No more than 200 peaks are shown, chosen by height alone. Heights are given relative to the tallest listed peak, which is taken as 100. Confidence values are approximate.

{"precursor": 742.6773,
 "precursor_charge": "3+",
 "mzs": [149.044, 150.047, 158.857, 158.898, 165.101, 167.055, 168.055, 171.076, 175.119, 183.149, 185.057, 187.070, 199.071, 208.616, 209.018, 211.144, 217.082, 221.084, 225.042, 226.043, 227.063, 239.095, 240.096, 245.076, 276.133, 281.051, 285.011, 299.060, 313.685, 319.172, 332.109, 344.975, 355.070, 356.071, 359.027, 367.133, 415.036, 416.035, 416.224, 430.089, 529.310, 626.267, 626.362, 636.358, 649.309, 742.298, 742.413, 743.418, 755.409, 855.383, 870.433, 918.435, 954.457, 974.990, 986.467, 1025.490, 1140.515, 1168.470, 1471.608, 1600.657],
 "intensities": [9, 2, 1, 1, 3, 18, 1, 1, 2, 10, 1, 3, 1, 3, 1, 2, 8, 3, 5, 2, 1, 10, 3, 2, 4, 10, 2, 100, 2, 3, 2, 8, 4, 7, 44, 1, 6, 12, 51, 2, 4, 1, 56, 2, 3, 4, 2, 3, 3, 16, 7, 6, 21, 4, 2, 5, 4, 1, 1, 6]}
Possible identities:
#1 TDTTDHALVADTDDEPIPSGR - 0.99
Molecular formula: C91H144N26O39; Calculated monoisotopic mass: 2225.0084 Da; Matched intensity: 39%; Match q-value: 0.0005; Species: Caenorhabditis elegans; Measured neutral mass: 2225.010 Da; Residues whose order the peaks leave open: T1-D2, T3-L8, T12-D13, S19-G20
Ion assignments: 175.12: y1, 199.07: b2-H2O, 208.62: y4 2+, 217.08: b2, 313.69: y6 2+, 319.17: y3, 332.11: DTD internal, 416.22: y4, 529.31: y5, 626.36: y6, 755.41: y7, 855.38: b8, 870.43: y8, 954.46: b9, 1025.49: b10, 1140.52: b11, 1471.61: b14, 1600.66: b15

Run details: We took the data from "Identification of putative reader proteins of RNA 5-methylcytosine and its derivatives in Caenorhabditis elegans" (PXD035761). The sample under study is from Caenorhabditis elegans. Sample details: material: whole worm lysate, RNA bait pulldown; time: gravid adult; medium: NGM plates with E. coli HB101. Proteins were digested with trypsin. Acquisition was done on Q Exactive. Note that fragments of known charge are reported as if singly charged.